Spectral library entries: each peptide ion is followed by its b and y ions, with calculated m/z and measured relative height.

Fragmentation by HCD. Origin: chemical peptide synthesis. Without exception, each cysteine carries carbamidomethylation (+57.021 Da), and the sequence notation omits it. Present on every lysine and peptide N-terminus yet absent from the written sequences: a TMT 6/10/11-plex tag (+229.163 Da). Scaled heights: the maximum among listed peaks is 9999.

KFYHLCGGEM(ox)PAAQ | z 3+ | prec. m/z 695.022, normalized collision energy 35
mz 147.076 intens 2700 "y1"
mz 218.114 intens 1999 "y2"
mz 289.151 intens 100 "y3"
mz 386.203 intens 1000 "y4"
mz 449.284 intens 400 "b3^2"
mz 517.813 intens 2800 "b4^2"
mz 574.355 intens 2300 "b5^2"
mz 587.428 intens 300 "b1"
mz 654.370 intens 1800 "b6^2"
mz 682.881 intens 1000 "b7^2"
mz 711.392 intens 2099 "b8^2"
mz 734.497 intens 300 "b2"
mz 775.913 intens 9999 "b9^2"
mz 849.431 intens 5898 "b10^2"
mz 897.560 intens 500 "b3"
mz 897.957 intens 200 "b11^2"
mz 933.476 intens 500 "b12^2"
mz 1034.619 intens 700 "b4"
mz 1147.703 intens 400 "b5"
mz 1550.819 intens 100 "b9"

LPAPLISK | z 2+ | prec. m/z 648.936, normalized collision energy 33
mz 343.254 intens 9999 "b1"
mz 376.276 intens 600 "y1"
mz 393.768 intens 1400 "y5^2"
mz 440.307 intens 300 "b2"
mz 463.308 intens 1400 "y2"
mz 477.813 intens 800 "y7^2"
mz 511.344 intens 1300 "b3"
mz 576.392 intens 900 "y3"
mz 689.476 intens 200 "y4"
mz 721.481 intens 300 "b5"
mz 786.529 intens 2199 "y5"
mz 834.565 intens 300 "b6"
mz 857.566 intens 300 "y6"
mz 954.619 intens 7699 "y7"

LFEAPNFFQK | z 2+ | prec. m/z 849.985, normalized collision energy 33
mz 343.254 intens 7001 "b1"
mz 376.276 intens 4199 "y1"
mz 490.323 intens 3601 "b2"
mz 504.334 intens 2900 "y2"
mz 505.287 intens 300 "y6^2"
mz 540.806 intens 200 "y7^2"
mz 619.365 intens 9999 "b3"
mz 651.403 intens 2600 "y3"
mz 690.402 intens 8300 "b4"
mz 787.455 intens 300 "b5"
mz 798.471 intens 1400 "y4"
mz 901.498 intens 1100 "b6"
mz 912.514 intens 700 "y5"
mz 1009.567 intens 8900 "y6"
mz 1048.567 intens 1100 "b7"
mz 1080.604 intens 3701 "y7"
mz 1195.635 intens 900 "b8"
mz 1209.646 intens 1800 "y8"
mz 1323.693 intens 700 "b9"
mz 1356.715 intens 2300 "y9"

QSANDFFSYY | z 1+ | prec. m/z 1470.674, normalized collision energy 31
mz 358.229 intens 2199 "b1"
mz 445.261 intens 1700 "b2"
mz 516.298 intens 1500 "b3"
mz 630.341 intens 1700 "b4"
mz 745.368 intens 9999 "b5"
mz 892.436 intens 4599 "b6"
mz 1039.505 intens 3601 "b7"
mz 1126.537 intens 2900 "b8"
mz 1289.600 intens 900 "b9"